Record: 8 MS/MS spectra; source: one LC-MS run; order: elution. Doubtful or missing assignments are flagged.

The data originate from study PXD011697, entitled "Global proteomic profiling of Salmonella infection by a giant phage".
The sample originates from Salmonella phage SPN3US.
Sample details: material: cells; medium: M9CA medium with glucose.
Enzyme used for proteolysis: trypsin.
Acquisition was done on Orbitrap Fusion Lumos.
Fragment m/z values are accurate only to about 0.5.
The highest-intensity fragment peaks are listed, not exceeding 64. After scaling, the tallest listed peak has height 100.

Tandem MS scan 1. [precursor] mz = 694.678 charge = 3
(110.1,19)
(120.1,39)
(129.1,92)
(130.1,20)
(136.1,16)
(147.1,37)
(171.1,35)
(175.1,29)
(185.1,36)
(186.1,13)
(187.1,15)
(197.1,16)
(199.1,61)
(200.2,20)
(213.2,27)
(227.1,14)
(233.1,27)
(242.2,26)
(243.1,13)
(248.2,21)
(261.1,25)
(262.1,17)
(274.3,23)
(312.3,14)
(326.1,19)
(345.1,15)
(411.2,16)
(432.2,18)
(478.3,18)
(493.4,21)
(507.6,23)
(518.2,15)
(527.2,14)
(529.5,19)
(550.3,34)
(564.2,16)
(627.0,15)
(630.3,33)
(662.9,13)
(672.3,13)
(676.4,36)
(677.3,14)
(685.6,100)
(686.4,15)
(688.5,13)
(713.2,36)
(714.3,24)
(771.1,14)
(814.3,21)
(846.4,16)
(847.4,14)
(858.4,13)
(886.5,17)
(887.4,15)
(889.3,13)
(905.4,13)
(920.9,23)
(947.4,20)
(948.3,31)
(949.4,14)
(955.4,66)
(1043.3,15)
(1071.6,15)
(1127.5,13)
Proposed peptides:
* KISVMGHGM(ox)GIPSC(cam)SIYTK: 50%
* KISVM(ox)GHGMGIPSC(cam)SIYTK: 40%
The doubt is over which residue is modified.
Explained peaks (best match): 147.1 y1 | 248.2 y2 | 411.2 y3 | 858.4 y7 | 955.4 y8 | 478.3 y8(2+) | 920.9 y17(2+) | 242.2 b2 | 507.6 b10(2+) | 1127.5 b11 | 564.2 b11(2+) | 129.1 y1-H2O | 110.1 H immonium | 136.1 Y immonium

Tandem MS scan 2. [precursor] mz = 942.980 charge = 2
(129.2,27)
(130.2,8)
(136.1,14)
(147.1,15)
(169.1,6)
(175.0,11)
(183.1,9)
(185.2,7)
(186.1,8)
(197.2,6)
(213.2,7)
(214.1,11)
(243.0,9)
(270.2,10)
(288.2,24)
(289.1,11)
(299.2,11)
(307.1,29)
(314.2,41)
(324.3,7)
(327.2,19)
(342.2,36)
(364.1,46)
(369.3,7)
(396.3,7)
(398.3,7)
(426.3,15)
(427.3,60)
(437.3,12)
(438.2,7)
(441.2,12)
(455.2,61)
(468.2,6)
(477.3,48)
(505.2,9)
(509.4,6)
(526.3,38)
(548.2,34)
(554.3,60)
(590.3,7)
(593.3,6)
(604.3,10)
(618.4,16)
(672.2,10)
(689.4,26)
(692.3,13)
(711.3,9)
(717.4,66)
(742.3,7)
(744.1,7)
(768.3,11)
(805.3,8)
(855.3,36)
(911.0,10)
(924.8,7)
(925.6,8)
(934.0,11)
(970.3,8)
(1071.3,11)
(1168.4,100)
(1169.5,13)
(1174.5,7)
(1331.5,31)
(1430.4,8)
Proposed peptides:
* KGGVIVYPTDSGYALGC(cam)K: 99%
Order not shown by the fragments: K1-G2
Explained peaks: 147.1 y1 | 307.1 y2 | 364.1 y3 | 477.3 y4 | 548.2 y5 | 711.3 y6 | 768.3 y7 | 855.3 y8 | 970.3 y9 | 1071.3 y10 | 1168.4 y11 | 1331.5 y12 | 186.1 b2 | 243.0 b3 | 342.2 b4 | 455.2 b5 | 554.3 b6 | 717.4 b7 | 1174.5 b12 | 169.1 b2-NH3 | 324.3 b4-H2O | 437.3 b5-H2O | 314.2 a4 | 427.3 a5 | 526.3 a6 | 689.4 a7 | 934.0 p-H2O(2+) | 136.1 Y immonium | 1169.5 y11 13C

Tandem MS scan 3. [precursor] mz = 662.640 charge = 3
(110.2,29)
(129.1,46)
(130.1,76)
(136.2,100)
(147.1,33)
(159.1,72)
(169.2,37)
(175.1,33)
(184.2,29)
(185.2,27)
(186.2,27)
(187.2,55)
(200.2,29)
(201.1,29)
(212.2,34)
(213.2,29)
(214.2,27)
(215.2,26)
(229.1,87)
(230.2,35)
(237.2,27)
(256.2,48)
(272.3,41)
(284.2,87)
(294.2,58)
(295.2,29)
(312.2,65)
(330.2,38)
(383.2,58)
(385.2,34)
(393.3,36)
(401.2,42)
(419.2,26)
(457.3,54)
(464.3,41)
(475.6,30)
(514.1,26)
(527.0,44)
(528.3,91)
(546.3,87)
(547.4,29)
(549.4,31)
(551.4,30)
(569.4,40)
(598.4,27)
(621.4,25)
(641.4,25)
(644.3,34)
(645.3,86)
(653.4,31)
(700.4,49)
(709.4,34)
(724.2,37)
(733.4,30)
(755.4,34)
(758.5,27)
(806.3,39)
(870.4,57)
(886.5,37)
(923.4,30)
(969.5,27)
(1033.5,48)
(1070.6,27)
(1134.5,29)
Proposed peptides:
* NNTAPAPWTYDNIAYM(ox)K: 99%
Order not shown by the fragments: P5-A6, P7-W8
Explained peaks: 147.1 y1 | 294.2 y2 | 457.3 y3 | 528.3 y4 | 641.4 y5 | 755.4 y6 | 870.4 y7 | 1033.5 y8 | 1134.5 y9 | 709.4 y11(2+) | 229.1 b2 | 330.2 b3 | 401.2 b4 | 569.4 b6 | 129.1 y1-H2O | 312.2 b3-H2O | 383.2 b4-H2O | 136.2 Y immonium | 159.1 W immonium

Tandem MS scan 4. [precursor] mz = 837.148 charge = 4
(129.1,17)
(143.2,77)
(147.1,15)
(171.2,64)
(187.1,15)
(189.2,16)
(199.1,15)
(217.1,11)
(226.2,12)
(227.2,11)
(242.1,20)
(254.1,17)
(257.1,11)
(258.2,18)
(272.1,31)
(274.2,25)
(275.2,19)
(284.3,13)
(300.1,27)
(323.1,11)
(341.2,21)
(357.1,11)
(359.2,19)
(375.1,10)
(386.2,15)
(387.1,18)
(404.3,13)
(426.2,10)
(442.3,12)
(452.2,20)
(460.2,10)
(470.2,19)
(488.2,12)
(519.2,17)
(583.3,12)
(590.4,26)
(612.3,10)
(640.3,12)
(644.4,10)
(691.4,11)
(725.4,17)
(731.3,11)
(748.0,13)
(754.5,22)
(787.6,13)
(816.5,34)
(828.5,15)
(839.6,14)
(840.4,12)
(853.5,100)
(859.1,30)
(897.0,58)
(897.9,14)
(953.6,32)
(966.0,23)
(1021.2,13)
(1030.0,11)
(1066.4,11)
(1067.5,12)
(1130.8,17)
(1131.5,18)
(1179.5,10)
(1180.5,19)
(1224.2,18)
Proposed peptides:
* GLTSEGLIQSVSDQHDAILSDYERPDDEQK: 98%
Order not shown by the fragments: G1-L2, G6-L7, S12-D13, H15-I18, S20-D21, Y22-R24, P25-D26, E28-Q29
Explained peaks: 147.1 y1 | 404.3 y3 | 519.2 y4 | 731.3 y6 | 1179.5 y9 | 590.4 y9(2+) | 691.4 y11(2+) | 748.0 y12(2+) | 966.0 y16(2+) | 1030.0 y17(2+) | 1131.5 y19(2+) | 1180.5 y20(2+) | 787.6 y20(3+) | 1224.2 y21(2+) | 816.5 y21(3+) | 859.1 y22(3+) | 897.0 y23(3+) | 953.6 y25(3+) | 171.2 b2 | 272.1 b3 | 359.2 b4 | 488.2 b5 | 129.1 y1-H2O | 257.1 y2-H2O | 258.2 y2-NH3 | 387.1 y3-NH3 | 254.1 b3-H2O | 341.2 b4-H2O | 470.2 b5-H2O | 640.3 b7-H2O | 143.2 a2 | 386.2 y3-H2O or b8(2+) | 644.4 y16(3+) or b13(2+) | 1067.5 b11-H2O or b29(3+)

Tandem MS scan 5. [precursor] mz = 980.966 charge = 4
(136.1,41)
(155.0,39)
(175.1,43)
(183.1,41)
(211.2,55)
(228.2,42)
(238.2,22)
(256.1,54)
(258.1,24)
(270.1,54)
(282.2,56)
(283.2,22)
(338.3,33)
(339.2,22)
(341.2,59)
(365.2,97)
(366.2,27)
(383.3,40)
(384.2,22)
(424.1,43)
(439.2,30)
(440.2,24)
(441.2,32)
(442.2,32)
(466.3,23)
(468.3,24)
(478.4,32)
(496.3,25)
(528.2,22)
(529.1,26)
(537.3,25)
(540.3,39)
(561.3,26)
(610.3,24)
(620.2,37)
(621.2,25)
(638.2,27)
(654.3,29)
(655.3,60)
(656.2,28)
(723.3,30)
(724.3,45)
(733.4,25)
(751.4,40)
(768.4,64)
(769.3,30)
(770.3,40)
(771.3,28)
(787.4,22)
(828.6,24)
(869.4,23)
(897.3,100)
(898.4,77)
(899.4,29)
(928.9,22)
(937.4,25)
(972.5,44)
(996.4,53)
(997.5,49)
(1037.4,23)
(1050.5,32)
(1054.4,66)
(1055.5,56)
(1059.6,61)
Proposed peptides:
* TPGNATIDVNAPGTPLATLPGDATSYEDNAVENNTTYR: 90%
Protein: Putative virion structural protein 16 (SPN3US_0150, G5DEP3); Protein's organism: Salmonella phage; Order not shown by the fragments: T1-G3, N4-A5, T6-I7, N10-A11, P12-A30
Explained peaks: 175.1 y1 | 338.3 y2 | 439.2 y3 | 540.3 y4 | 654.3 y5 | 768.4 y6 | 897.3 y7 | 996.4 y8 | 256.1 b3 | 441.2 b5 | 655.3 b7 | 770.3 b8 | 869.4 b9 | 1054.4 b11 | 238.2 b3-H2O | 638.2 b7-NH3 | 228.2 a3 | 1037.4 b22(2+) or b11-NH3 | 136.1 Y immonium | 656.2 b7 13C | 769.3 y6 13C | 1055.5 b11 13C

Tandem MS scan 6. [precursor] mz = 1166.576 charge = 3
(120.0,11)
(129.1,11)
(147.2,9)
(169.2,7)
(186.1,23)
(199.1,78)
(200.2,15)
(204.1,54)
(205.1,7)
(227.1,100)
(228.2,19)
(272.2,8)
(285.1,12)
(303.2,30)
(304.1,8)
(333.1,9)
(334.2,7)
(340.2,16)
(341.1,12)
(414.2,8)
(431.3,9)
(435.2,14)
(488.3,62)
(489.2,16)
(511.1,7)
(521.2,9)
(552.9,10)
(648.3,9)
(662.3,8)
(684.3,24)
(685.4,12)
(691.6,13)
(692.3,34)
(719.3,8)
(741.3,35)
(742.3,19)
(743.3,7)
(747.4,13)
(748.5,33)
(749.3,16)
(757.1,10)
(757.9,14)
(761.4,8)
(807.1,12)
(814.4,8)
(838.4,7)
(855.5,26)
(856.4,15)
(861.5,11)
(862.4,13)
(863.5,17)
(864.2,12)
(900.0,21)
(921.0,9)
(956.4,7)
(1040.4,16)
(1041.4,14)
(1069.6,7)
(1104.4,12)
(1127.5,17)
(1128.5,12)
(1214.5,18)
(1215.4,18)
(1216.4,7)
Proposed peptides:
* LILPDQGLHVDGGQYDMVNAFSSGQNGPVGQVGK: 90%
Protein: Putative virion structural protein 24 (SPN3US_0255, G5DEZ8); Protein's organism: Salmonella phage; Order not shown by the fragments: P4-D16, M17-F21, G24-Q25, P28-V29
Explained peaks: 147.2 y1 | 204.1 y2 | 303.2 y3 | 431.3 y4 | 488.3 y5 | 684.3 y7 | 741.3 y8 | 855.5 y9 | 1040.4 y11 | 1127.5 y12 | 1214.5 y13 | 227.1 b2 | 340.2 b3 | 861.5 b16(2+) | 129.1 y1-H2O | 186.1 y2-H2O | 285.1 y3-H2O | 414.2 y4-NH3 | 838.4 y9-NH3 | 814.4 y17-H2O(2+) | 662.3 b6-H2O | 719.3 b7-H2O | 1069.6 b10-NH3 | 199.1 a2 | 120.0 F immonium | 489.2 y5 13C | 685.4 y7 13C | 742.3 y8 13C | 856.4 y9 13C | 1128.5 y12 13C

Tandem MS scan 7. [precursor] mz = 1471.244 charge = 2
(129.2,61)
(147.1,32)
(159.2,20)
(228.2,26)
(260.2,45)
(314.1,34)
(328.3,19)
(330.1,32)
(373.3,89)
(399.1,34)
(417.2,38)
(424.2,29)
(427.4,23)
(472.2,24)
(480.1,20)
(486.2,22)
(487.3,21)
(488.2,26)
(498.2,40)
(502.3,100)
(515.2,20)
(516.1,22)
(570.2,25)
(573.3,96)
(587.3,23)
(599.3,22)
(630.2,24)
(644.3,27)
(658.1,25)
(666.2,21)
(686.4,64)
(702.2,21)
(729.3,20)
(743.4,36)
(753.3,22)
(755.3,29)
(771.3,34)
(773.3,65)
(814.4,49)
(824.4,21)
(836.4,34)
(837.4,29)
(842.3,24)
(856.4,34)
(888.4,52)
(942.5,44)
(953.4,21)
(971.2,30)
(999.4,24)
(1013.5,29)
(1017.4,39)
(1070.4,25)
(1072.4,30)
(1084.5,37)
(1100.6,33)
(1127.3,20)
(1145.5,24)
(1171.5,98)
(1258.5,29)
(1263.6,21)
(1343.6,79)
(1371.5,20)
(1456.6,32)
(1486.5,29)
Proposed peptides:
* SVNDVKEDEQILDIGDASAQQLAEILK: 90%
Order not shown by the fragments: S1-D4, K6-D13, G15-D16
Explained peaks: 147.1 y1 | 260.2 y2 | 373.3 y3 | 502.3 y4 | 573.3 y5 | 686.4 y6 | 814.4 y7 | 942.5 y8 | 1013.5 y9 | 1100.6 y10 | 1171.5 y11 | 1343.6 y13 | 1456.6 y14 | 729.3 y14(2+) | 1263.6 y23(2+) | 515.2 b5 | 743.4 b13(2+) | 399.1 b4-NH3 | 498.2 b5-NH3 | 755.3 b7-NH3 | 999.4 b9-NH3 | 1127.3 b10-NH3 | 159.2 a2

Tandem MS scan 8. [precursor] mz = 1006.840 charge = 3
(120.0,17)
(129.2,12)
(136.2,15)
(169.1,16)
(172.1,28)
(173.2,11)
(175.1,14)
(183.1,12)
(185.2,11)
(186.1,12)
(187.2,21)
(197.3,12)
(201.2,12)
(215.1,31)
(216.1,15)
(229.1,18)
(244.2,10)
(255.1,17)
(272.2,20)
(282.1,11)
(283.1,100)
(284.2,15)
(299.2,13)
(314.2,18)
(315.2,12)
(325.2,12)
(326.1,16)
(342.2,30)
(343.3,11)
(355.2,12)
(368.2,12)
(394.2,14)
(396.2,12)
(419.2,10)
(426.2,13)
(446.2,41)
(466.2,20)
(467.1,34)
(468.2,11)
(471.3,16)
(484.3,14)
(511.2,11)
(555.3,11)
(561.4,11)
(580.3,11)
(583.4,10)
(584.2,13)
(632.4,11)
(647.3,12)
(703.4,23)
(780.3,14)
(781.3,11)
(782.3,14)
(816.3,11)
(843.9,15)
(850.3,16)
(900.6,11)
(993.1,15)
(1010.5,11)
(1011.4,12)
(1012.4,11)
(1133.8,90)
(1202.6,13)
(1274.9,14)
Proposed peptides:
* (pyro)-QMVEPGQPALNAIAEHFGSELIAADGTLR: 99%
Order not shown by the fragments: Q1-V3, P5-Q7, P8-L10, N11-I13, A14-F17, G18-L21, G26-L28
Explained peaks: 175.1 y1 | 446.2 y4 | 561.4 y5 | 632.4 y6 | 703.4 y7 | 816.3 y8 | 1202.6 y12 | 843.9 y16(2+) | 993.1 y19(2+) | 1133.8 y22(2+) | 1274.9 y25(2+) | 342.2 b3 | 471.3 b4 | 325.2 b3-NH3 | 215.1 a2 | 314.2 a3 | 850.3 b8 or y25(3+) | 120.0 F immonium